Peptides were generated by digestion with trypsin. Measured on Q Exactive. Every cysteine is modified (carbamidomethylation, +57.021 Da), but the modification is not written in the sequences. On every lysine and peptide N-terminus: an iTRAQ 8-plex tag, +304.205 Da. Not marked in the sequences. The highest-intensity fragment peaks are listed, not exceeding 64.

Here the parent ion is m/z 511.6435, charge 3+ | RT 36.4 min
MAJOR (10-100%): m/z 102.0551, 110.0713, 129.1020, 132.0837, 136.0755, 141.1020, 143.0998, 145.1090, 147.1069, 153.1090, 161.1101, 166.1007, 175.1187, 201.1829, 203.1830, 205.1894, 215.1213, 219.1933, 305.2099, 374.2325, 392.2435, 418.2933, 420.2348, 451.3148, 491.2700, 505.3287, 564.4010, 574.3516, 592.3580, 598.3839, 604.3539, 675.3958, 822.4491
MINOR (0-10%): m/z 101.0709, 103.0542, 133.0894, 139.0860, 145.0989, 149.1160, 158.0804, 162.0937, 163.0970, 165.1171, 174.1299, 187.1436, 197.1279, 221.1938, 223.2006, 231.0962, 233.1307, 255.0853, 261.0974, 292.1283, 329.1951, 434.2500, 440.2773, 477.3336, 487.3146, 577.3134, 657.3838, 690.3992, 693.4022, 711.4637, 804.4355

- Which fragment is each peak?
  451.3148 y1 +K | 598.3839 y2 +F | 711.4637 y3 +L | 392.2435 b1 +S | 505.3287 b2 +L | 592.3580 b3 +S | 693.4022 b4 +T | 822.4491 b5 +E | 487.3146 b2-H2O | 574.3516 b3-H2O | 675.3958 b4-H2O | 804.4355 b5-H2O | 477.3336 a2 | 102.0551 immonium E | 305.2099 cleaved tag

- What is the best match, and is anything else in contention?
  * SLSTELFK: 99%

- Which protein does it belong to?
  Myosin-7B (MHY, B1PF34), residues 1479 to 1486 (shared; other genes: 3).

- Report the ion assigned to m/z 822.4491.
  Peak m/z 822.4491 -> b5: the first 5 residues (SLSTE), charge 1+.

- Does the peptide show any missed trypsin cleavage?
  No site was missed.